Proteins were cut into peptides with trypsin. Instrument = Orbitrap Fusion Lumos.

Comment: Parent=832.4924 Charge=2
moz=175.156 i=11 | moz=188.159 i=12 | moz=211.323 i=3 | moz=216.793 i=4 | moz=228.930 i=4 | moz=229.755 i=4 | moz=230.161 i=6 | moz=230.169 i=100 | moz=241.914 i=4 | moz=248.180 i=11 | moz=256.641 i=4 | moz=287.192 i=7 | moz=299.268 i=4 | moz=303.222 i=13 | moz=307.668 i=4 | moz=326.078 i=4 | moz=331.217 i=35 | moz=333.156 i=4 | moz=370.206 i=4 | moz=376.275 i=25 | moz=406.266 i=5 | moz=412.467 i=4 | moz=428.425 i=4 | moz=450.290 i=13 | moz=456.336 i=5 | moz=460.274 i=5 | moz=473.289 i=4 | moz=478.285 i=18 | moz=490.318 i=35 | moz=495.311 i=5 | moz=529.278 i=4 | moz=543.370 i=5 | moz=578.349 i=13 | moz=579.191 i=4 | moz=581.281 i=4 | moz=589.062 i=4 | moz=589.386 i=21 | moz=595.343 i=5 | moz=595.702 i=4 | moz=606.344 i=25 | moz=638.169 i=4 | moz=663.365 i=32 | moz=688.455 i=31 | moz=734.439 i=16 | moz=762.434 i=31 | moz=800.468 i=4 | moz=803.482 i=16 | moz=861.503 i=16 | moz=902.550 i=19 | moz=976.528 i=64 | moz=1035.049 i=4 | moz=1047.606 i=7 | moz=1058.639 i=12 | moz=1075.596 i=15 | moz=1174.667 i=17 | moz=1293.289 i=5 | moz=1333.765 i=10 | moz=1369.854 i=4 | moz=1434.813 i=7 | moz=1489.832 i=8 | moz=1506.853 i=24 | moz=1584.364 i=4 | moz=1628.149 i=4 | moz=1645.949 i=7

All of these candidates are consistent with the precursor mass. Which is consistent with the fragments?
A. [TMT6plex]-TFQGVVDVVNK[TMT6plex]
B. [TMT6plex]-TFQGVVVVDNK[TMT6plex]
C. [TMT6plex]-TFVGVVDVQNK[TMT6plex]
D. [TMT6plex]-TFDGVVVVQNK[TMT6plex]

A, that is, [TMT6plex]-TFQGVVDVVNK[TMT6plex]. Matched fragment ions of the b and y series: 17 for A, 13 for B, 6 for C and 6 for D.

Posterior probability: 99%
Matched peaks:
- intact tag, 230.169
- b7, 976.528
- y2, 490.318
- b1, 331.217
- b4, 663.365
- y4, 688.455
- b5, 762.434
- b3, 606.344
- y1, 376.275
- y3, 589.386
- y6, 902.550
- b2, 478.285
- b9, 1174.667
- a5, 734.439
- y5, 803.482
- b6, 861.503
- b8, 1075.596
- a2, 450.290
- a3, 578.349
- a1, 303.222
- y8, 1058.639
- y10, 1333.765
- a8, 1047.606
- b2-H2O, 460.274
- internal-FQG, 333.156
- y2-NH3, 473.289